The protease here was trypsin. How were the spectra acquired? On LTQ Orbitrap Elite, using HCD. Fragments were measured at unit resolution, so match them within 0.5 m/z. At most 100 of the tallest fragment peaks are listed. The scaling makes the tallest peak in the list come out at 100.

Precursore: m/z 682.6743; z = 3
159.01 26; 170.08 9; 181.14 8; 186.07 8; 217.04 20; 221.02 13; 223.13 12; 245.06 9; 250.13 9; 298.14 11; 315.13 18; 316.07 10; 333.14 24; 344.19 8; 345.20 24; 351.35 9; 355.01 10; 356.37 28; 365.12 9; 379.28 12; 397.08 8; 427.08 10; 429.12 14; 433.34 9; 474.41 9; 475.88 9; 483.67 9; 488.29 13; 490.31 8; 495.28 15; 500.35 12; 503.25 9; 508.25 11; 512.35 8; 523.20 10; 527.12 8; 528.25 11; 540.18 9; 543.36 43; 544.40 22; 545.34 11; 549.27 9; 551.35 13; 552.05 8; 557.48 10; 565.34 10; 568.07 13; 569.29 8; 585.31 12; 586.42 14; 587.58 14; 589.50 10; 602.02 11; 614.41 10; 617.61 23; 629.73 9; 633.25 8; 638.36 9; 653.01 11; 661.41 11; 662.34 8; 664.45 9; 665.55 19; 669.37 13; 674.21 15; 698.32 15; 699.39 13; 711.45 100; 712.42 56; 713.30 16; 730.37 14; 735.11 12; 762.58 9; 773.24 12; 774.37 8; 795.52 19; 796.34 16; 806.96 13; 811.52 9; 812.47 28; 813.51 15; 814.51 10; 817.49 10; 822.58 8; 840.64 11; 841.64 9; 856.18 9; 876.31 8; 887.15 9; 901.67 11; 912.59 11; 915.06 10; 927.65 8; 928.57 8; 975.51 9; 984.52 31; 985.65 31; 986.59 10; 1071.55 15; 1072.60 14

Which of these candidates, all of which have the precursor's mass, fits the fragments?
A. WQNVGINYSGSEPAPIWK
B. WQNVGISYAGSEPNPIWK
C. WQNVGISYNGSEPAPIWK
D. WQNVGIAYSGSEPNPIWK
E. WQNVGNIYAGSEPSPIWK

A: WQNVGINYSGSEPAPIWK. Ion types: b and y; matched: 17 for A, 7 for B, 13 for C, 8 for D and 15 for E.

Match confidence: near certain
Peaks accounted for:
298.14: b2-NH3
315.13: b2
333.14: y2
429.12: b3
528.25: b4
543.36: y4
585.31: b5
614.41: y5
698.32: b6
711.45: y6
712.42: y6 isotope
812.47: b7
813.51: b7 isotope
927.65: y8
975.51: b8
984.52: y9
1071.55: y10